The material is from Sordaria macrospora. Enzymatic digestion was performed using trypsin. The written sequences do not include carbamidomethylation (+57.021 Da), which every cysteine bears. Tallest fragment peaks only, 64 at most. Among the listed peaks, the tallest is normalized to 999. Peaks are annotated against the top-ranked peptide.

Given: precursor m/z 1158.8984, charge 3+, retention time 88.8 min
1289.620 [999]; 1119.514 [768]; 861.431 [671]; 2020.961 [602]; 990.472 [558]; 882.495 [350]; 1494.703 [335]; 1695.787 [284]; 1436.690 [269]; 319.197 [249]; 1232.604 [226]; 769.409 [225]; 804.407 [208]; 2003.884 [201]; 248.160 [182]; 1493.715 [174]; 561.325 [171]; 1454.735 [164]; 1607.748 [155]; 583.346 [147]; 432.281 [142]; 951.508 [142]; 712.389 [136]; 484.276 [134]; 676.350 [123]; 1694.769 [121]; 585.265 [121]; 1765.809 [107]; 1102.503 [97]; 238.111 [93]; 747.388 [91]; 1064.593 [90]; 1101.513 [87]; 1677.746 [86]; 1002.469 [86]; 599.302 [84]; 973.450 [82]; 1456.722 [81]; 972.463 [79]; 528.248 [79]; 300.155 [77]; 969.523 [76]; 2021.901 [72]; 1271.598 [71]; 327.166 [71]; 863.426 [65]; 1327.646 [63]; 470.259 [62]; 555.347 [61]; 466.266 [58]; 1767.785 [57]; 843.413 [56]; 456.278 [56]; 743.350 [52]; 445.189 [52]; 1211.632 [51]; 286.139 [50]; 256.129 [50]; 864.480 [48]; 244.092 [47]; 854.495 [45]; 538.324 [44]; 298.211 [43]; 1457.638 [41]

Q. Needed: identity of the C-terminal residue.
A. Lysine (K).

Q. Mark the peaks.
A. {"y2": 248.160, "y3": 319.197, "y4": 432.281, "y5": 561.325, "y6": 676.350, "y7": 747.388, "y8": 804.407, "y9": 861.431, "y10": 990.472, "y11": 1119.514, "y12": 1232.604, "y13": 1289.620, "y14": 1436.690, "y15": 1493.715, "y16": 1607.748, "y18": 1765.809, "y21": 2020.961, "b3": 298.211, "b5": 484.276, "b6": 583.346, "b7": 712.389, "b8": 769.409, "b9": 882.495, "b10": 969.523, "b14": 1454.735, "y9-H2O": 843.413, "y10-H2O": 972.463, "y10-NH3": 973.450, "y11-H2O": 1101.513, "y17-NH3": 1677.746, "y21-NH3²⁺": 1002.469, "b5-H2O": 466.266, "b9-H2O": 864.480, "b10-H2O": 951.508, "b11-H2O": 1064.593, "a5": 456.278, "a6": 555.347, "a9": 854.495, "int(DQ)": 244.092, "int(PSA)": 256.129, "int(GEV)": 286.139, "int(LGE)": 300.155, "int(PSAA)": 327.166, "int(SLED)": 445.189}

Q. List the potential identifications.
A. ALLGEVEGLSLEDQPSAASNGFGLEEGGADELATK (secure, 99%)

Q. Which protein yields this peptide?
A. Coatomer subunit alpha (SMACR_03535, A0A8S8ZZB5), residues 833 to 867.

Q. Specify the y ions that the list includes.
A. y2, y3, y4, y5, y6, y7, y8, y9, y10, y11, y12, y13, y14, y15, y16, y18 and y21.